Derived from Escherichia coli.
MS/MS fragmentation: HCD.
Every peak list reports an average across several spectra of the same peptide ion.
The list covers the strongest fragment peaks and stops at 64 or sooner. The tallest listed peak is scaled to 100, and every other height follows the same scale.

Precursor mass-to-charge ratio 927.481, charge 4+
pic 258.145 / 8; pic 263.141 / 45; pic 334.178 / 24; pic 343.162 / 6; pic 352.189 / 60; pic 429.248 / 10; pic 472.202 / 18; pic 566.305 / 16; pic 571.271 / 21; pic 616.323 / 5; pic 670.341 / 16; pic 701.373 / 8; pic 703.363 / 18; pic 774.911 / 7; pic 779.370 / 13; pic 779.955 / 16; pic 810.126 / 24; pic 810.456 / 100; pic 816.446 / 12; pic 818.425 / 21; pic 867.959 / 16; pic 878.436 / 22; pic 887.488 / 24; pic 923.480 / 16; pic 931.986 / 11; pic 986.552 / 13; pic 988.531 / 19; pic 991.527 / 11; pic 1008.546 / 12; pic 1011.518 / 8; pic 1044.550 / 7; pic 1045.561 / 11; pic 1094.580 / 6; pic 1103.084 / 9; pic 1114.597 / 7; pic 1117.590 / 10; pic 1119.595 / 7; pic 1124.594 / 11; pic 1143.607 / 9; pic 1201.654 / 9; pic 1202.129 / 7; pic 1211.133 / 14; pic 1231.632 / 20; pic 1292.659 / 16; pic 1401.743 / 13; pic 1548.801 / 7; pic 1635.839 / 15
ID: DAVGEVVLNNLYSQTQLQVSFGINMVALHHGQPK [99%]
Mods: none | Bonds covered: 21 of 33 | Protein match: DNA gyrase subunit A (gyrA, P0AES4) | Residues: 310-343
Fragment annotation: 429.25 -> y4, 566.31 -> y5, 703.36 -> y6, 352.19 -> y6^2, 816.45 -> y7, 887.49 -> y8, 986.55 -> y9, 1117.59 -> y10, 1231.63 -> y11, 616.32 -> y11^2, 1401.74 -> y13, 701.37 -> y13^2, 1548.80 -> y14, 774.91 -> y14^2, 1635.84 -> y15, 818.43 -> y15^2, 867.96 -> y16^2, 931.99 -> y17^2, 988.53 -> y18^2, 1103.08 -> y20^2, 343.16 -> b4, 472.20 -> b5, 571.27 -> b6, 670.34 -> b7, 1011.52 -> b10, 1124.59 -> b11, 923.48 -> y17-17^2, 1094.58 -> y20-17^2, 1202.13 -> y22-17^2, 258.15 -> a3, 334.18 -> VSF internal